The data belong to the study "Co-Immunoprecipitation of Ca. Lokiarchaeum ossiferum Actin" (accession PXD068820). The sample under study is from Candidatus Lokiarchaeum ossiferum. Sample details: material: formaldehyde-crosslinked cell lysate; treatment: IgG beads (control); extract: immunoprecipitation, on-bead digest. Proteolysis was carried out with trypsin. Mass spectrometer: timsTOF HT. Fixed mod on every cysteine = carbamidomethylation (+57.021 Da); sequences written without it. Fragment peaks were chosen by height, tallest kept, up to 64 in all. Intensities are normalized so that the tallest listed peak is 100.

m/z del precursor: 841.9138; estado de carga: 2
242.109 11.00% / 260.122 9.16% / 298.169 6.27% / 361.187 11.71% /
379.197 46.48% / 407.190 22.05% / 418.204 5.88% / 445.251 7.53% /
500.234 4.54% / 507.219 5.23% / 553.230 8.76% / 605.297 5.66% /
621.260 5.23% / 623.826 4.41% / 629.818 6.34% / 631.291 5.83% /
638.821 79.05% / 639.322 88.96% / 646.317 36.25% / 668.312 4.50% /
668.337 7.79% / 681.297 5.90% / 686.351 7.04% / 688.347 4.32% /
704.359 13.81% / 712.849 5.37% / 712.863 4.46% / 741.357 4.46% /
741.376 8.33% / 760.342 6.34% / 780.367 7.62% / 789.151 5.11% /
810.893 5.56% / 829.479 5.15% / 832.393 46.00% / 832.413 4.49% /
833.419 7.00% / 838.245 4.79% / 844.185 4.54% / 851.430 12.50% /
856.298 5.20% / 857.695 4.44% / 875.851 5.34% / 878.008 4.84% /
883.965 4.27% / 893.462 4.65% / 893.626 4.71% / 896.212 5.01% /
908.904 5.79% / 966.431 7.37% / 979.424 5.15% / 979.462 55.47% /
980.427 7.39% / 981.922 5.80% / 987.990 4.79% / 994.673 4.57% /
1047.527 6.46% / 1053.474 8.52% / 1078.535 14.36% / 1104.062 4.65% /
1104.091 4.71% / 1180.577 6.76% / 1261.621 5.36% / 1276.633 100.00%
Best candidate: TTGFPTVFWLDENR
Reliability: secure
Chemical formula: C78H111N19O23 | Calculated mass: 1681.8100 Da | Mass error: +1.8 ppm | Matched intensity: 67% | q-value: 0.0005 | Species: Candidatus Lokiarchaeum | Residues the ladder does not order: T1-G3, P5-T6, L10-D11, E12-R14
Peak labels:
b(3) 260.12
a(4) 379.20
b(4) 407.19
y(3) 418.20
b(6) 605.30
y(10)-18^2 629.82
y(10)^2 638.82
y(10)^2 iso1 639.32
y(5) 646.32
b(7)-18 686.35
b(7) 704.36
y(6) 832.39
b(8)-18 833.42
b(8) 851.43
y(7) 979.46
y(8) 1078.54
y(10) 1276.63